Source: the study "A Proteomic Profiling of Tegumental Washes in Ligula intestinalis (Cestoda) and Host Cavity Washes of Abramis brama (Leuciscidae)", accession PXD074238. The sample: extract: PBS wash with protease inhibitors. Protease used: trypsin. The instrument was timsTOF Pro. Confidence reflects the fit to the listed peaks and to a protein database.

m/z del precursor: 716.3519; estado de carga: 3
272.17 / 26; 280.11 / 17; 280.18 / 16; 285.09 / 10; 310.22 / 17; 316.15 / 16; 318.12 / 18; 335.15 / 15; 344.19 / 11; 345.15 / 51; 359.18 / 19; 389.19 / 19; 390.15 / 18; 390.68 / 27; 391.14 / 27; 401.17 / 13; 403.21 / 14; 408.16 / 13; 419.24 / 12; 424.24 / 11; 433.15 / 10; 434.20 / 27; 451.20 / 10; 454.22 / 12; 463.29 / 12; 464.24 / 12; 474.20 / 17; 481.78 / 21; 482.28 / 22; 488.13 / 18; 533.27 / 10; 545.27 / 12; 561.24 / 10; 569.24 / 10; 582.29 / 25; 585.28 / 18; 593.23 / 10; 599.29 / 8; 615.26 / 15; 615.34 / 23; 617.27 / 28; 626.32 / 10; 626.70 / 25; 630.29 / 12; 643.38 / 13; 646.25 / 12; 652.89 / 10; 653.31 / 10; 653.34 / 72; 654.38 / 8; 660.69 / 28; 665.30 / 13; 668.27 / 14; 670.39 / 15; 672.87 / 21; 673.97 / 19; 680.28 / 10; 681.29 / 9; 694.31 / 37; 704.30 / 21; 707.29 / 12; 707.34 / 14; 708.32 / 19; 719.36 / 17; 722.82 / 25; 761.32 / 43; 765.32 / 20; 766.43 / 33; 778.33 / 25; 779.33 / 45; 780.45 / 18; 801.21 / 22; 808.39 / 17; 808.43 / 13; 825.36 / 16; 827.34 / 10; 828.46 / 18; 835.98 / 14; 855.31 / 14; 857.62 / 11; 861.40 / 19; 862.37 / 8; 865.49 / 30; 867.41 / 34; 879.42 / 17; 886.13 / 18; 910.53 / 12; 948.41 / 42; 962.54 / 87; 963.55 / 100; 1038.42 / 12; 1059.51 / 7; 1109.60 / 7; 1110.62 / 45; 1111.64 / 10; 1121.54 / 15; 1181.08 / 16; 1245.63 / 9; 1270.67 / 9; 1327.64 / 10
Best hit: not identified
Neutral mass: 2146.034 Da